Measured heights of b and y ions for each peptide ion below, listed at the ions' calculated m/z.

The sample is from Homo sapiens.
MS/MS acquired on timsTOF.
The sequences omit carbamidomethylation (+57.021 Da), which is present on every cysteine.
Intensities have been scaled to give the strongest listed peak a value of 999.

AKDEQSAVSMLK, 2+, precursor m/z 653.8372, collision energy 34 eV
1. 260.1969  306 <y2>
2. 315.1663  377 <b3>
3. 391.2374  258 <y3>
4. 444.2089  177 <b4>
5. 478.2694  133 <y4>
6. 572.2675  377 <b5>
7. 577.3378  418 <y5>
8. 648.3749  482 <y6>
9. 659.2995  336 <b6>
10. 730.3366  333 <b7>
11. 735.4069  843 <y7>
12. 829.4050  156 <b8>
13. 863.4655  228 <y8>
14. 916.4371  133 <b9>
15. 992.5081  112 <y9>
16. 1047.4775  279 <b10>
17. 1107.5350  999 <y10>
18. 1160.5616  85 <b11>

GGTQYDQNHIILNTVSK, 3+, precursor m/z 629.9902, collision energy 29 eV
1. 234.1448  584 <y2>
2. 344.1565  367 <b4>
3. 434.2609  754 <y4>
4. 507.2198  360 <b5>
5. 633.8619  741 <y11^2+>
6. 661.3879  544 <y6>
7. 691.3754  999 <y12^2+>
8. 772.9070  924 <y13^2+>
9. 774.4720  238 <y7>
10. 836.9363  911 <y14^2+>
11. 887.4601  537 <y15^2+>
12. 887.5560  251 <y8>

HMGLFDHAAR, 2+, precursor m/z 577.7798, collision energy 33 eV
1. 269.1067  514 <b2>
2. 317.1932  335 <y3>
3. 326.1281  642 <b3>
4. 439.2122  659 <b4>
5. 454.2521  737 <y4>
6. 569.2791  698 <y5>
7. 586.2806  324 <b5>
8. 701.3076  921 <b6>
9. 716.3475  524 <y6>
10. 829.4315  569 <y7>
11. 886.4530  988 <y8>
12. 980.4407  240 <b9>
13. 1017.4935  999 <y9>

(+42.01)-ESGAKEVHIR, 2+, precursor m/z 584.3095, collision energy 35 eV
1. 316.1139  342 <b3>
2. 387.1510  532 <b4>
3. 515.2460  238 <b5>
4. 653.3729  999 <y5>
5. 781.4679  411 <y6>
6. 852.5050  316 <y7>
7. 993.5000  242 <b9>

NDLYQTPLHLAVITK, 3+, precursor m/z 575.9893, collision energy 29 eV
1. 230.0771  565 <b2>
2. 248.1605  390 <y2>
3. 343.1612  773 <b3>
4. 361.2445  471 <y3>
5. 391.2502  540 <y7^2+>
6. 447.7922  999 <y8^2+>
7. 496.3186  584 <y9^2+>
8. 531.3501  836 <y5>
9. 546.8424  754 <y10^2+>
10. 610.8717  628 <y11^2+>
11. 644.4341  565 <y6>
12. 692.4034  886 <y12^2+>
13. 735.3308  333 <b6>
14. 748.9454  961 <y13^2+>
15. 781.4930  484 <y7>
16. 806.4589  722 <y14^2+>
17. 991.6299  452 <y9>
18. 1092.6776  534 <y10>
19. 1220.7361  364 <y11>
20. 1266.6477  478 <b11>

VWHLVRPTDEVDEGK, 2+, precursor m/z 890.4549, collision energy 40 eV
1. 333.1768  837 <y3>
2. 536.2980  572 <b4>
3. 676.3148  990 <y6>
4. 791.4675  410 <b6>
5. 892.3894  709 <y8>
6. 989.4422  359 <y9>
7. 989.5679  999 <b8>
8. 1104.5948  324 <b9>
9. 1233.6375  367 <b10>
10. 1244.6117  461 <y11>

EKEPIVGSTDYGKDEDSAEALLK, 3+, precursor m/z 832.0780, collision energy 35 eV
1. 387.1874  460 <b3>
2. 444.3181  453 <y4>
3. 484.2402  632 <b4>
4. 597.3243  624 <b5>
5. 638.8064  929 <b12^2+>
6. 696.3926  718 <b6>
7. 702.8539  827 <b13^2+>
8. 719.8566  999 <y13^2+>
9. 753.4141  921 <b7>
10. 760.3674  991 <b14^2+>
11. 846.4567  304 <y8>
12. 882.4022  617 <b16^2+>
13. 899.9207  539 <y17^2+>
14. 925.9182  343 <b17^2+>
15. 949.4549  890 <y18^2+>
16. 1054.5233  546 <y20^2+>
17. 1056.5208  718 <b10>
18. 1090.5262  523 <y10>
19. 1119.0447  812 <y21^2+>
20. 1174.5607  593 <b22^2+>
21. 1183.0922  359 <y22^2+>
22. 1218.6212  453 <y11>

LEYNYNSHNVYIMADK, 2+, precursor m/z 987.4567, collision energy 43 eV
1. 262.1397  599 <y2>
2. 333.1768  277 <y3>
3. 406.1973  822 <b3>
4. 464.2173  692 <y4>
5. 520.2402  822 <b4>
6. 577.3014  876 <y5>
7. 683.3035  546 <b5>
8. 740.3647  999 <y6>
9. 797.3464  730 <b6>
10. 839.4332  507 <y7>
11. 884.3785  876 <b7>
12. 953.4761  415 <y8>
13. 1021.4374  353 <b8>
14. 1090.5350  577 <y9>
15. 1135.4803  254 <b9>
16. 1177.5670  768 <y10>
17. 1234.5487  645 <b10>
18. 1291.6100  753 <y11>
19. 1397.6121  315 <b11>
20. 1510.6962  338 <b12>
21. 1568.7162  392 <y13>

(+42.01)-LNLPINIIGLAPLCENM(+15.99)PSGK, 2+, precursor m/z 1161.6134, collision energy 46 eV
1. 383.2289  999 <b3>
2. 388.2191  711 <y4>
3. 480.2816  505 <b4>
4. 593.3657  989 <b5>
5. 707.4086  947 <b6>
6. 778.3400  474 <y7>
7. 820.4927  536 <b7>
8. 933.5768  433 <b8>
9. 990.5983  268 <b9>
10. 1148.5074  453 <y10>
11. 1174.7195  494 <b11>
12. 1219.5446  360 <y11>